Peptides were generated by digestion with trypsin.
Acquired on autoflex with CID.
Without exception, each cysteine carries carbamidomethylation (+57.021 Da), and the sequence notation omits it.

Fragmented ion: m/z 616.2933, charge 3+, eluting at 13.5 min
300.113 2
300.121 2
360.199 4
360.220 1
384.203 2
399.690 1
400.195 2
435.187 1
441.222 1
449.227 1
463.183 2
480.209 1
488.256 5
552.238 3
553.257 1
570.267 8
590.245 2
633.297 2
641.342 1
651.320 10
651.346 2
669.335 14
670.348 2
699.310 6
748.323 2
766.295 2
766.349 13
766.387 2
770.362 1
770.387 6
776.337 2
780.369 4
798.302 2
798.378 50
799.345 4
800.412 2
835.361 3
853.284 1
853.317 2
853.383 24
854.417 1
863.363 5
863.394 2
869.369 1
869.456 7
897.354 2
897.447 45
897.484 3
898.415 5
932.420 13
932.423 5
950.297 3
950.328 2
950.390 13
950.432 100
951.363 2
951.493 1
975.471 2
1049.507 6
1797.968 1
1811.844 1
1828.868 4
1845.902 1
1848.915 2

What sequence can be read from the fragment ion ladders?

The neutral mass calculated from the precursor m/z 616.2933 and charge 3+ is 1845.858 Da.

y series, C-terminal residue first, counted from water plus a proton (19.018):
y(n) 360.199: +341.181 = a stretch that the mass alone does not identify
y(n) 488.256: +128.057 = Q
y(n) 651.320: +163.064 = Y
y(n) 766.349: +115.029 = D
y(n) 853.383: +87.034 = S
y(n) 950.432: +97.049 = P
y(n) 1049.507: +99.075 = V
Gap between the last y ion and the whole peptide (MH+): 797.36 = a stretch that the mass alone does not identify

b ladder from the N-terminus, baseline proton = 1.007:
b(n) 384.203: +383.196 = a stretch that the mass alone does not identify
b(n) 441.222: +57.019 = G
b(n) 570.267: +129.045 = E
b(n) 669.335: +99.068 = V
b(n) 798.378: +129.043 = E
b(n) 897.447: +99.069 = V

Combined: {383.196}GEVEVPSDYQ{341.181}. These steps give only the mass of each gap.

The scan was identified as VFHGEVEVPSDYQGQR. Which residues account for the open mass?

383.196: VFH, 383.196 by calculation
341.181: GQR, 341.181 by calculation
The peptide's calculated mass is 1845.865 Da.

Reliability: 99%
Identified fragments: {"int(PSD)": 300.121, "y3": 360.199, "b3": 384.203, "b7^2": 399.690, "b4": 441.222, "b8^2": 449.227, "int(PSDY)": 463.183, "y4": 488.256, "b5": 570.267, "a6": 641.342, "y5": 651.320, "b6": 669.335, "y6": 766.349, "a7": 770.387, "b7-H2O": 780.369, "b7": 798.378, "y7-H2O": 835.361, "y7": 853.383, "a8": 869.456, "b8": 897.447, "y8-H2O": 932.423, "y8": 950.432, "y9": 1049.507}